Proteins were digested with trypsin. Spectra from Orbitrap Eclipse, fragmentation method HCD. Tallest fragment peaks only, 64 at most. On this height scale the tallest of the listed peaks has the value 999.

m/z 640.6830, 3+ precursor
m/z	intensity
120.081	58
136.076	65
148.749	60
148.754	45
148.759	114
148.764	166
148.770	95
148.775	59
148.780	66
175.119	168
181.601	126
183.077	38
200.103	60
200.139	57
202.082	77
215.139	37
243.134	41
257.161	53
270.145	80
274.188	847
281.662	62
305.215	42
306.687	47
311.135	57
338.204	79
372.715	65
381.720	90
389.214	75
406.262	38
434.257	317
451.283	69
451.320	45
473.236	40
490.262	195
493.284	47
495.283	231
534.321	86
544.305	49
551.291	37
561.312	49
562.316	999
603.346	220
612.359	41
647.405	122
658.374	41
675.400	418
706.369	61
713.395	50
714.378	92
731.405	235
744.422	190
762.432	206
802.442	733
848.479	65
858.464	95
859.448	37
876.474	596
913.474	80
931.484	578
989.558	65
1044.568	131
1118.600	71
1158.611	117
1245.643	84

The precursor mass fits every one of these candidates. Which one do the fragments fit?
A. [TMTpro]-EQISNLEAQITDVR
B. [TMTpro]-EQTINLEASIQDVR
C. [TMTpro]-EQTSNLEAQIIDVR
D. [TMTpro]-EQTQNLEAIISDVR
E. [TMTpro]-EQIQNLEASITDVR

A

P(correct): 0.99
Identified fragments: 175.119 (y1), 274.188 (y2), 389.214 (y3), 490.262 (y4), 603.346 (y5), 731.405 (y6), 802.442 (y7), 931.484 (y8), 1044.568 (y9), 1158.611 (y10), 1245.643 (y11), 434.257 (b1), 562.316 (b2), 675.400 (b3), 762.432 (b4), 876.474 (b5), 989.558 (b6), 1118.600 (b7), 257.161 (y2-NH3), 473.236 (y4-NH3), 713.395 (y6-H2O), 714.378 (y6-NH3), 913.474 (y8-H2O), 544.305 (b2-H2O), 658.374 (b3-NH3), 744.422 (b4-H2O), 858.464 (b5-H2O), 859.448 (b5-NH3), 406.262 (a1), 534.321 (a2), 647.405 (a3), 848.479 (a5), 200.103 (int. AQ), 202.082 (int. SN), 215.139 (int. IT), 243.134 (int. LE), 305.215 (whole tag)